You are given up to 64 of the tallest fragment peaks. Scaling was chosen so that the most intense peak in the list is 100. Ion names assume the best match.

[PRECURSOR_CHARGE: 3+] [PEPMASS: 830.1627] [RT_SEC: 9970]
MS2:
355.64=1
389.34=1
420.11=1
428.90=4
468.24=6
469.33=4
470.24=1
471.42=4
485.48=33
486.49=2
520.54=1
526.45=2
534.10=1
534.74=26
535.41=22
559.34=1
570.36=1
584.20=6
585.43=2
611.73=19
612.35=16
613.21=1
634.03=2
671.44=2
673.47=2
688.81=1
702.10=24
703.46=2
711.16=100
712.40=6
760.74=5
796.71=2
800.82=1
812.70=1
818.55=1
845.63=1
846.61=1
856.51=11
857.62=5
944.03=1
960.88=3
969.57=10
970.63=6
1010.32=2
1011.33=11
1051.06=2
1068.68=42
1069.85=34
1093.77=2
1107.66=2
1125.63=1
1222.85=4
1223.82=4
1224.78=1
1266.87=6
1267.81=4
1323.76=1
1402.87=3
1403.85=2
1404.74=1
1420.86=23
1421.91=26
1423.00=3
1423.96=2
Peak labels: 471.42 (b2) | 485.48 (b7++) | 534.74 (b8++) | 611.73 (y11++) | 671.44 (b4) | 673.47 (b11-H2O++) | 702.10 (y13-H2O++) | 711.16 (y13++) | 760.74 (y14++) | 856.51 (b6) | 857.62 (b6 isotope) | 969.57 (b7) | 970.63 (b7 isotope) | 1068.68 (b8) | 1069.85 (b8 isotope) | 1125.63 (y10) | 1222.85 (y11) | 1266.87 (b10) | 1267.81 (b10 isotope) | 1323.76 (y12) | 1402.87 (y13-H2O) | 1420.86 (y13)
Top candidate: [TMT6plex]-LQLSGQLVPTPPLDIQGLLTR - near certain
Mods: a TMT 6/10/11-plex tag on the N-terminus
Formula: C110[13C]4H195N28[15N]O32
Monoisotopic mass: 2487.4627 Da
Bonds covered: 8 of 20
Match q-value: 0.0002
Organism: Paratrimastix pyriformis
Order taken from the database: L1-Q2, L3-S4, G5-Q6, P12-R21

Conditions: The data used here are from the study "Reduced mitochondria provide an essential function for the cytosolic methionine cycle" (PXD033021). The sample was taken from Paratrimastix pyriformis. The sample: material: cells; tmt channels: differential centrifugation subcellular fractions (LOPIT). Proteins were proteolysed with trypsin. The instrument in this experiment was Orbitrap Fusion; ions were fragmented by CID. Fragment tolerance: 0.5 m/z.